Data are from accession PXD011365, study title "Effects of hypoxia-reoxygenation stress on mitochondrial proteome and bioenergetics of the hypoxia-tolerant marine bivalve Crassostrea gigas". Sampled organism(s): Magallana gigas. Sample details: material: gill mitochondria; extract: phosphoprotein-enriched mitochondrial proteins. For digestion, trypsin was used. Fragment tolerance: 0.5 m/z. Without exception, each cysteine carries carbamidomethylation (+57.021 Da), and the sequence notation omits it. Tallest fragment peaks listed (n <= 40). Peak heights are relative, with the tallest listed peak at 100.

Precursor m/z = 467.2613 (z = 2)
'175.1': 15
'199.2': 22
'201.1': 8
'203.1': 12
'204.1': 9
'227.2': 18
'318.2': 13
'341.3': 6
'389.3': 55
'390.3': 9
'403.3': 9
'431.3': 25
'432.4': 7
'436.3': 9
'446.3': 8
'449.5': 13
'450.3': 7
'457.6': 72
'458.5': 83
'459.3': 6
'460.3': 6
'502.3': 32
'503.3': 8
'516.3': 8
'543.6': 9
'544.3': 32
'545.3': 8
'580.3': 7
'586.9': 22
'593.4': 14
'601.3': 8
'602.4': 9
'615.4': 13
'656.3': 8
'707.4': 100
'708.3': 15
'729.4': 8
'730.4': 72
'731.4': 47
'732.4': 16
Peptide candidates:
* LLNFNQGK [0.99]
Chemical formula: C42H68N12O12
Calculated monoisotopic mass: 932.5080 Da
Precursor mass error: +0.1 ppm
Cleavages seen: 5 of 7
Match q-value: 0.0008
Precursor neutral mass: 932.508 Da
Residues the ladder does not order: G7-K8
Annotation: y6 (707.4); parent-H2O^2+ (458.5); b6 (730.4); a2 (199.2); b2 (227.2); y6 isotope (708.3); y5 (593.4); y2 (204.1); b5 (602.4); y4 (446.3); a4 (460.3); b3 (341.3)